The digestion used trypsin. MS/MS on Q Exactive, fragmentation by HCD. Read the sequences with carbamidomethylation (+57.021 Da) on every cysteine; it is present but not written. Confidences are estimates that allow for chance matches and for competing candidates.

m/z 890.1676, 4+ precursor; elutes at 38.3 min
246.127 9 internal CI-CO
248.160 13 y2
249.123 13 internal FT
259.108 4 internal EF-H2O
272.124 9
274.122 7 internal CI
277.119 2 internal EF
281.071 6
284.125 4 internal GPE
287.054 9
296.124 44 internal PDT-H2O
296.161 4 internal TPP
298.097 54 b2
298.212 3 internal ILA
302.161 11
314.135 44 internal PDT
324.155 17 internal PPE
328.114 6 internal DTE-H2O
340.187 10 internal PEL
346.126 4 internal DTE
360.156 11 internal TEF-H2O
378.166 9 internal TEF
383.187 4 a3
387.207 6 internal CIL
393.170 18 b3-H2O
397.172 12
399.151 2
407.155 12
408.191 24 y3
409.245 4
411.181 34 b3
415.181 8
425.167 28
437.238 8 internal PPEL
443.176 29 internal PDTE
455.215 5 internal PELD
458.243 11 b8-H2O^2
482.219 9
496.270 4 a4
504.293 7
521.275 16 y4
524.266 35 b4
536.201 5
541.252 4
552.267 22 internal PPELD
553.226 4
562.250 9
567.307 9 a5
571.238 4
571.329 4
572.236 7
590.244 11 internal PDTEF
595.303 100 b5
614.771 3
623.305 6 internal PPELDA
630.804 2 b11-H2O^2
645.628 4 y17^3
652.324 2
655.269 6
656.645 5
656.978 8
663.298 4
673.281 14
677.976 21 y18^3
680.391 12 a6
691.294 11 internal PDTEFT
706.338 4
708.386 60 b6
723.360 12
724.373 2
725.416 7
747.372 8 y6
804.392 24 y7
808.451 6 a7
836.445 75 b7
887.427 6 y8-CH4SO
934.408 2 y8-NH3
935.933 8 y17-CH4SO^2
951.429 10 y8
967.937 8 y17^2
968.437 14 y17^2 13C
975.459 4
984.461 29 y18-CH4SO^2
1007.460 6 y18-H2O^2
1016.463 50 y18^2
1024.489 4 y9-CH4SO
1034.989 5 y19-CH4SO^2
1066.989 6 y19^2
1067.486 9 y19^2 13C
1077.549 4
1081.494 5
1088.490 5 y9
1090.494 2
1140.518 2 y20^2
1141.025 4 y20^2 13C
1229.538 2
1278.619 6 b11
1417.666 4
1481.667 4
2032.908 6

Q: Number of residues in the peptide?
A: It has 31 residues.

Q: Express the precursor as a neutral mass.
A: 3556.641 Da, obtained as 4 × (m/z − 1.00728).

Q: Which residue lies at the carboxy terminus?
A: It is lysine (K).

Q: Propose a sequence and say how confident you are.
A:
1) HCILAIQPDTEFTPPELDASSFHM(+15.99)GPELCTK - 99%

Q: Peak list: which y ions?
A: y2, y3, y4, y6, y7, y8, y9, y17, y18, y19 and y20.

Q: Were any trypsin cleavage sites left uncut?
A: Missed cleavages: none.

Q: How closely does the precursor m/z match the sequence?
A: theoretical_mz=890.1651; error=+2.8 ppm.